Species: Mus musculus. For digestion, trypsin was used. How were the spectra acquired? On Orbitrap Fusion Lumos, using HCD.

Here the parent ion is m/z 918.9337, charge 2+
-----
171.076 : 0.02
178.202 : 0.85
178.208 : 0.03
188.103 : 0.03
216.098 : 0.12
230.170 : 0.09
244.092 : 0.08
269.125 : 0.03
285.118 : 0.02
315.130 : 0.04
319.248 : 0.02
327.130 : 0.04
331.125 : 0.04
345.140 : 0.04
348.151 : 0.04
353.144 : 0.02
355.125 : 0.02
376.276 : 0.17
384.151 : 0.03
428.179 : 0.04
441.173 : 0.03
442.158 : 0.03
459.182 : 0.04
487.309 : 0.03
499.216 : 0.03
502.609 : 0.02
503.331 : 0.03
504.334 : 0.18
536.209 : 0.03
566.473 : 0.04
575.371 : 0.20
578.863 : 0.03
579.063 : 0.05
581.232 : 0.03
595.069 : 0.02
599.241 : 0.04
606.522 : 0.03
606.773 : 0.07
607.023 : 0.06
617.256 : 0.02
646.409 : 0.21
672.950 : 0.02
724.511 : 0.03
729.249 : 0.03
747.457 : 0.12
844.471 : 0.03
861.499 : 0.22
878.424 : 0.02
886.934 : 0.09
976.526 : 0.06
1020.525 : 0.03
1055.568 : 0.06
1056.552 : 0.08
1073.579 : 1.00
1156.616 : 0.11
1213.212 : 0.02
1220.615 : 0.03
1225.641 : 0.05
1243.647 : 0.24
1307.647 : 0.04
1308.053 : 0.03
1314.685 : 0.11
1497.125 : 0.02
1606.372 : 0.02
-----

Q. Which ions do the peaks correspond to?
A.
376.28 y1
504.33 y2
575.37 y3
646.41 y4
747.46 y5
861.50 y6
976.53 y7
1073.58 y8
1220.62 y9
1307.65 y10
216.10 b2
331.13 b3
459.18 b4
617.26 b6
487.31 y2-NH3
844.47 y6-NH3
1055.57 y8-H2O
1056.55 y8-NH3
1156.62 y9-CH4SO
1243.65 y10-CH4SO
1314.69 y11-CH4SO
441.17 b4-H2O
442.16 b4-NH3
599.24 b6-H2O
188.10 a2
886.93 precursor-CH4SO^2
244.09 int(DQ)
315.13 int(DQA)
327.13 int(PDN)
345.14 int(TDQ)
428.18 int(PDNT)
499.22 int(PDNTA)
230.17 tag ion

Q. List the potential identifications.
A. {"NTDQASM[Oxidation]PDNTAAQK[TMT6plex]": 0.99}

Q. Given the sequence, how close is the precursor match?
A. The m/z should be 918.9334 in theory, so the error is +0.3 ppm.

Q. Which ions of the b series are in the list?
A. b2, b3, b4 and b6.